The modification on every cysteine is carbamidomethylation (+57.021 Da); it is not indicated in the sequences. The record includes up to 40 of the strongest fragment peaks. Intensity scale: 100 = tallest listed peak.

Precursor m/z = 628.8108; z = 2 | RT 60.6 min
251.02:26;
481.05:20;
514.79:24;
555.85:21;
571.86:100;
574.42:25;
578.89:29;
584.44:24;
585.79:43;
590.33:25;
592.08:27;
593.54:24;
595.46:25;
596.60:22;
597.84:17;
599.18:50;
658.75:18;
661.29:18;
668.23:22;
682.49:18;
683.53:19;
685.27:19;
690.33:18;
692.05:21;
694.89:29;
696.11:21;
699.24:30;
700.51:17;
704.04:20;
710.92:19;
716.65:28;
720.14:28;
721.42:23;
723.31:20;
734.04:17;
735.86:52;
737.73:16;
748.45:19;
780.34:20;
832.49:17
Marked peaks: 574.42 (y5+), 721.42 (y6+), 832.49 (y7-NH3+), 251.02 (a2+)
Interpretation: DYEQFKKEGL, 60%; or something unlisted, 40%

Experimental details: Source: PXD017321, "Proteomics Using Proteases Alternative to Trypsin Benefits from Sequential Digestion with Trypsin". Taxon: Schizosaccharomyces pombe OY26. Recorded for this sample: strain: oy26; material: whole cell lysate; extract: in-gel digest with AspN. The proteins were cleaved with Asp-N. Run on LTQ Orbitrap Elite, fragmented with CID. Low-resolution MS/MS; allow 0.5 m/z on fragment masses.